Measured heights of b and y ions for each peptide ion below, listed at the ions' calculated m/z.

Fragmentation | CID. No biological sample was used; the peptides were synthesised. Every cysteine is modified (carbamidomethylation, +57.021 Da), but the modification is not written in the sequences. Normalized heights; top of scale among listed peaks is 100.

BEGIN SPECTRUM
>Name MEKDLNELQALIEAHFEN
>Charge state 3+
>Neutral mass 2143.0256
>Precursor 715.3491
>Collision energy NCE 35
m/z | norm. int. | annotation
:-: | :-: | :-:
409.172 | 2 | y3
486.743 | 3 | y8 2+
487.237 | 2 | b8 2+
504.212 | 1 | b4
522.261 | 2 | y9 2+
546.231 | 4 | y4
551.266 | 4 | b9 2+
586.291 | 2 | y10 2+
586.784 | 8 | b10 2+
617.296 | 8 | b5
643.326 | 15 | b11 2+
699.869 | 7 | b12 2+
707.354 | 1 | y12 2+
731.339 | 3 | b6
746.310 | 11 | y6
764.390 | 9 | b13 2+
799.908 | 4 | b14 2+
820.918 | 2 | y14 2+
859.394 | 14 | y7
860.382 | 8 | b7
868.438 | 12 | b15 2+
878.431 | 1 | y15 2+
942.479 | 10 | y16 2+
972.479 | 5 | y8
973.466 | 5 | b8
1007.000 | 100 | y17 2+
1043.516 | 3 | y9
1171.574 | 1 | y10
1172.562 | 2 | b10
END SPECTRUM

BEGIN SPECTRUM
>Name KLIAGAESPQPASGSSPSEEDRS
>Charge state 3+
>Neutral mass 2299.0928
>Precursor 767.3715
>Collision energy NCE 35
m/z | norm. int. | annotation
:-: | :-: | :-:
242.186 | 2 | b2
262.151 | 2 | y2
318.135 | 2 | y5 2+
342.208 | 1 | b7 2+
355.270 | 4 | b3
377.178 | 4 | y3
410.178 | 13 | y7 2+
426.307 | 4 | b4
434.250 | 2 | b9 2+
453.694 | 4 | y8 2+
483.329 | 6 | b5
497.210 | 4 | y9 2+
498.280 | 8 | b10 2+
506.221 | 5 | y4
525.720 | 6 | y10 2+
546.806 | 4 | b11 2+
554.366 | 5 | b6
569.236 | 15 | y11 2+
582.325 | 21 | b12 2+
625.841 | 28 | b13 2+
635.263 | 24 | y5
653.281 | 100 | y13 2+
654.351 | 33 | b14 2+
683.409 | 17 | b7
697.867 | 22 | b15 2+
717.311 | 10 | y14 2+
722.295 | 16 | y6
741.383 | 50 | b16 2+
770.441 | 5 | b8
809.353 | 12 | y16 2+
819.348 | 66 | y7
833.426 | 6 | b18 2+
867.493 | 5 | b9
873.874 | 5 | y17 2+
897.947 | 5 | b19 2+
906.380 | 27 | y8
909.393 | 3 | y18 2+
937.904 | 5 | y19 2+
962.468 | 5 | b20 2+
973.422 | 9 | y20 2+
993.412 | 13 | y9
995.552 | 77 | b10
1019.982 | 4 | b21 2+
1029.964 | 10 | y21 2+
1050.433 | 24 | y10
1086.506 | 21 | y22 2+
1092.605 | 2 | b11
1098.032 | 2 | b22 2+
1137.465 | 23 | y11
1163.642 | 10 | b12
1208.503 | 3 | y12
1250.674 | 3 | b13
1305.555 | 16 | y13
1307.695 | 7 | b14
1394.727 | 1 | b15
1481.759 | 2 | b16
END SPECTRUM

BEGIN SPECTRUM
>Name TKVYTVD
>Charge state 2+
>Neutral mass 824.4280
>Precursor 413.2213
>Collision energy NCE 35
m/z | norm. int. | annotation
:-: | :-: | :-:
134.045 | 29 | y1
230.150 | 28 | b2
233.113 | 10 | y2
297.168 | 1 | b5 2+
329.218 | 10 | b3
334.161 | 22 | y3
346.703 | 20 | b6 2+
362.697 | 1 | y6 2+
492.282 | 35 | b4
497.224 | 13 | y4
593.329 | 19 | b5
596.293 | 39 | y5
692.398 | 100 | b6
724.388 | 2 | y6
END SPECTRUM

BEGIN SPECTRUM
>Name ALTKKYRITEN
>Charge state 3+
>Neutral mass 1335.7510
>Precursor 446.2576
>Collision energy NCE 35
m/z | norm. int. | annotation
:-: | :-: | :-:
133.061 | 6 | y1
185.128 | 11 | b2
271.687 | 1 | b5 2+
286.176 | 2 | b3
353.218 | 1 | b6 2+
363.151 | 2 | y3
398.203 | 2 | y6 2+
414.271 | 3 | b4
431.269 | 22 | b7 2+
462.251 | 2 | y7 2+
476.235 | 2 | y4
487.811 | 3 | b8 2+
526.298 | 11 | y8 2+
538.335 | 9 | b9 2+
542.366 | 4 | b5
576.822 | 78 | y9 2+
602.856 | 100 | b10 2+
632.336 | 1 | y5
633.364 | 10 | y10 2+
795.400 | 2 | y6
923.495 | 2 | y7
END SPECTRUM

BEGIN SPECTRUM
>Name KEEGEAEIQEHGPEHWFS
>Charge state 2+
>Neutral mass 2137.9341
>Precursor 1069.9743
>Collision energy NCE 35
m/z | norm. int. | annotation
:-: | :-: | :-:
387.187 | 2 | b3
573.251 | 4 | b5
576.257 | 7 | y4
627.270 | 2 | y10 2+
644.289 | 4 | b6
669.302 | 1 | b12 2+
773.331 | 9 | b7
782.350 | 2 | b14 2+
802.352 | 7 | y6
848.374 | 2 | y14 2+
850.879 | 31 | b15 2+
859.373 | 21 | y7
876.884 | 3 | y15 2+
886.415 | 11 | b8
941.406 | 14 | y16 2+
943.919 | 66 | b16 2+
996.432 | 29 | y8
1005.927 | 18 | y17 2+
1014.474 | 8 | b9
1017.453 | 100 | b17 2+
1125.475 | 8 | y9
1143.516 | 12 | b10
1253.533 | 7 | y10
1280.575 | 29 | b11
1337.597 | 10 | b12
1366.617 | 14 | y11
1495.660 | 5 | y12
1563.692 | 11 | b14
1566.697 | 8 | y13
1700.751 | 3 | b15
1752.761 | 5 | y15
END SPECTRUM

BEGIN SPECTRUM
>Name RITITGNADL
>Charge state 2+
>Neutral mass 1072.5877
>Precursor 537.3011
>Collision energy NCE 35
m/z | norm. int. | annotation
:-: | :-: | :-:
247.129 | 24 | y2
270.192 | 4 | b2
318.166 | 5 | y3
371.240 | 6 | b3
378.722 | 7 | b7 2+
414.240 | 17 | b8 2+
432.209 | 3 | y4
471.754 | 100 | b9 2+
484.324 | 40 | b4
489.230 | 12 | y5
585.372 | 19 | b5
590.278 | 22 | y6
642.393 | 4 | b6
703.362 | 4 | y7
756.436 | 14 | b7
804.410 | 3 | y8
827.473 | 45 | b8
942.500 | 28 | b9
END SPECTRUM

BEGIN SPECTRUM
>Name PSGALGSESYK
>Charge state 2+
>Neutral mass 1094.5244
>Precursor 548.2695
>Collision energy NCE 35
m/z | norm. int. | annotation
:-: | :-: | :-:
185.092 | 14 | b2
242.114 | 9 | b3
310.176 | 3 | y2
313.151 | 34 | b4
392.198 | 2 | y7 2+
397.208 | 14 | y3
426.235 | 33 | b5
427.716 | 4 | y8 2+
456.227 | 6 | y9 2+
483.256 | 5 | b6
499.743 | 2 | y10 2+
526.251 | 9 | y4
570.288 | 1 | b7
613.283 | 11 | y5
670.304 | 100 | y6
699.331 | 7 | b8
783.388 | 65 | y7
786.363 | 3 | b9
854.425 | 13 | y8
911.447 | 81 | y9
949.426 | 6 | b10
998.479 | 48 | y10
END SPECTRUM

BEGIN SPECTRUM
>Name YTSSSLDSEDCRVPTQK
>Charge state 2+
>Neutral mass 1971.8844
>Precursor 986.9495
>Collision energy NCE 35
m/z | norm. int. | annotation
:-: | :-: | :-:
439.182 | 2 | b4
473.272 | 7 | y4
502.253 | 100 | y8 2+
572.340 | 2 | y5
639.298 | 1 | b6
724.346 | 2 | y12 2+
728.441 | 3 | y6
754.325 | 4 | b7
767.862 | 2 | y13 2+
811.378 | 4 | y14 2+
841.357 | 9 | b8
854.894 | 9 | y15 2+
888.472 | 26 | y7
905.418 | 4 | y16 2+
913.897 | 2 | b16 2+
970.400 | 4 | b9
1003.499 | 4 | y8
1085.427 | 8 | b10
1132.542 | 2 | y9
1219.574 | 20 | y10
1334.600 | 6 | y11
1401.559 | 5 | b12
1447.685 | 2 | y12
1500.627 | 17 | b13
1698.728 | 1 | b15
END SPECTRUM

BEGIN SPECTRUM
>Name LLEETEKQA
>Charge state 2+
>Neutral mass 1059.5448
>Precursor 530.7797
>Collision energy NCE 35
m/z | norm. int. | annotation
:-: | :-: | :-:
218.114 | 11 | y2
227.175 | 42 | b2
288.653 | 2 | y5 2+
346.208 | 12 | y3
353.174 | 1 | y6 2+
356.218 | 16 | b3
417.696 | 7 | y7 2+
422.227 | 8 | b7 2+
474.238 | 10 | y8 2+
475.251 | 16 | y4
485.261 | 23 | b4
486.256 | 100 | b8 2+
576.299 | 24 | y5
586.308 | 8 | b5
705.341 | 25 | y6
715.351 | 19 | b6
834.384 | 91 | y7
843.446 | 50 | b7
947.468 | 5 | y8
971.504 | 6 | b8
END SPECTRUM

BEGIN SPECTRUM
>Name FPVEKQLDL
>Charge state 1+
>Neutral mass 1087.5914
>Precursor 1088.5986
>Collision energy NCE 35
m/z | norm. int. | annotation
:-: | :-: | :-:
344.197 | 2 | b3
473.239 | 12 | b4
488.271 | 1 | y4
601.334 | 33 | b5
616.366 | 13 | y5
729.393 | 25 | b6
745.409 | 18 | y6
842.477 | 74 | b7
844.477 | 5 | y7
941.530 | 5 | y8
957.504 | 100 | b8
END SPECTRUM

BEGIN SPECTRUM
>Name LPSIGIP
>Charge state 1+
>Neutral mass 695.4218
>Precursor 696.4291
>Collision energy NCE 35
m/z | norm. int. | annotation
:-: | :-: | :-:
211.144 | 9 | b2
229.155 | 24 | y2
286.176 | 30 | y3
298.176 | 31 | b3
399.260 | 36 | y4
411.260 | 41 | b4
468.282 | 67 | b5
486.292 | 9 | y5
581.366 | 10 | b6
583.345 | 100 | y6
END SPECTRUM